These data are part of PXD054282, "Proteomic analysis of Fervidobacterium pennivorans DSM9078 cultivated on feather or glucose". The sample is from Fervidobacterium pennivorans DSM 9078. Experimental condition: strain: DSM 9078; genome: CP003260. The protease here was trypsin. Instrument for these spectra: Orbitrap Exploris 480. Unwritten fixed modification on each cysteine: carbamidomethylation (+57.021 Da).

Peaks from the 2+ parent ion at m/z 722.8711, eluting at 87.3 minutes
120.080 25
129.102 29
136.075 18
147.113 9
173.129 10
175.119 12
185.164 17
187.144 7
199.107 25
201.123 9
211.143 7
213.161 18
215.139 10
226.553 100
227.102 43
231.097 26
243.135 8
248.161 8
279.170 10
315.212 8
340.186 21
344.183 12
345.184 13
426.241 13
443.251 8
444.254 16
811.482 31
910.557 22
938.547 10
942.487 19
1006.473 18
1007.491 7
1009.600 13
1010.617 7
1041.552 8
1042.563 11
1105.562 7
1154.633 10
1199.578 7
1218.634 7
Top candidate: PELVDLVEM(ox)EVR
Certainty: more likely than not
Lower-ranked matches: none
Neutral mass: 1443.728 Da
Identified fragments: y1 +R = 175.119, y8 = 1006.473, y9 +V = 1105.562, y10 +L = 1218.634, b2 +PE = 227.102, b3 +L = 340.186, y8-CH4SO = 942.487, y9-CH4SO = 1041.552, y10-CH4SO = 1154.633, a2 = 199.107